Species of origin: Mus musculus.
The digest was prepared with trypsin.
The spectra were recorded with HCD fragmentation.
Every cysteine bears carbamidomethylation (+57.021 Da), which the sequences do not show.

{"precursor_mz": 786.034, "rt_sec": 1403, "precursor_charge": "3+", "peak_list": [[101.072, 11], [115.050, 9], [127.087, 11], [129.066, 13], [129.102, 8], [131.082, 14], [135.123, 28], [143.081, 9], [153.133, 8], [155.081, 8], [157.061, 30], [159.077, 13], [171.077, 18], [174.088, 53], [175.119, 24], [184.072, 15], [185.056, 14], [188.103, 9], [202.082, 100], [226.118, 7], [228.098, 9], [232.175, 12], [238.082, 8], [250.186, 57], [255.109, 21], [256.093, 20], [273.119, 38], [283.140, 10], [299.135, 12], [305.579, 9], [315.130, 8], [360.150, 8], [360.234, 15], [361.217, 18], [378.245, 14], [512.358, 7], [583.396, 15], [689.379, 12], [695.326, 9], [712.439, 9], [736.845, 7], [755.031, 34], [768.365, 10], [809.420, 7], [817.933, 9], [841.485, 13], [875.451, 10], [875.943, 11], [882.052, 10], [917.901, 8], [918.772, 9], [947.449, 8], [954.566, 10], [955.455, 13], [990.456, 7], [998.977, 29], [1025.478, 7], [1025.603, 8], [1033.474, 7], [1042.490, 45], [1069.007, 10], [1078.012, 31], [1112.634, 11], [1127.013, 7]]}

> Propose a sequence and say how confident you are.
NSASSCDQEHQSALEEAK[+6.0201]QPK[+6.0201] (99%)

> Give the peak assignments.
mz,ion
101.072,imm. Q
131.082,int. SA-28
135.123,y1-18
153.133,y1
159.077,int. SA
174.088,a2
184.072,b2-18
185.056,b2-17
202.082,b2
226.118,int. QP
232.175,y2-18
250.186,y2
255.109,b3-18
256.093,b3-17
273.119,b3
360.150,b4
360.234,y3-18
361.217,y3-17
378.245,y3
512.358,y4
583.396,y5
689.379,y12(2+)
695.326,y18(3+)
712.439,y6
809.420,y14-17(2+)
817.933,y14(2+)
841.485,y7
875.451,y15(2+)
954.566,y8
955.455,y16(2+)
990.456,y17-17(2+)
998.977,y17(2+)
1025.603,y9
1042.490,y18(2+)
1069.007,y19-18(2+)
1078.012,y19(2+)
1112.634,y10